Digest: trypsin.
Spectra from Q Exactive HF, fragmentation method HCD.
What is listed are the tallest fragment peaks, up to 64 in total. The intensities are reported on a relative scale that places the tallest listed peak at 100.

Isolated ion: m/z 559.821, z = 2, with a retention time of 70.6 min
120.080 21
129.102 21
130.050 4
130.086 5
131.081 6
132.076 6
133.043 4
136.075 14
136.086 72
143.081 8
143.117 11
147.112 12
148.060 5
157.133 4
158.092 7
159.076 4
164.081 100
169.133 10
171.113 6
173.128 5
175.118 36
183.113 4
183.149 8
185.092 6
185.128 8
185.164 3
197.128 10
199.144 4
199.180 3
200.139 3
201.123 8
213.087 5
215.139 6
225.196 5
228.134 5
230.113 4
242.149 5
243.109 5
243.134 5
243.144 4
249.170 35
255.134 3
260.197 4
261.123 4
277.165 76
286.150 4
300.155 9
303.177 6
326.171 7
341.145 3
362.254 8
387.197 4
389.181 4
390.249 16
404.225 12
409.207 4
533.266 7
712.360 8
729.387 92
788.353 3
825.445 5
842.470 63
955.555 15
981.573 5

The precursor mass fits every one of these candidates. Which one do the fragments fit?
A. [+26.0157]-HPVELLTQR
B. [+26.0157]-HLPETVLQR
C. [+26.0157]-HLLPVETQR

(C)

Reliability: very likely
Matched peaks: 164.081 -> b(1); 729.387 -> y(6); 277.165 -> b(2); 136.086 -> a(1); 842.470 -> y(7); 175.118 -> y(1); 249.170 -> a(2); 390.249 -> b(3); 955.555 -> y(8); 404.225 -> y(3); 169.133 -> PV-CO internal; 197.128 -> PV internal; 712.360 -> y(6)-NH3; 362.254 -> a(3); 326.171 -> PVE internal; 533.266 -> y(4); 158.092 -> y(1)-NH3; 303.177 -> y(2); 825.445 -> y(7)-NH3; 286.150 -> y(2)-NH3; 387.197 -> y(3)-NH3; 230.113 -> TQ internal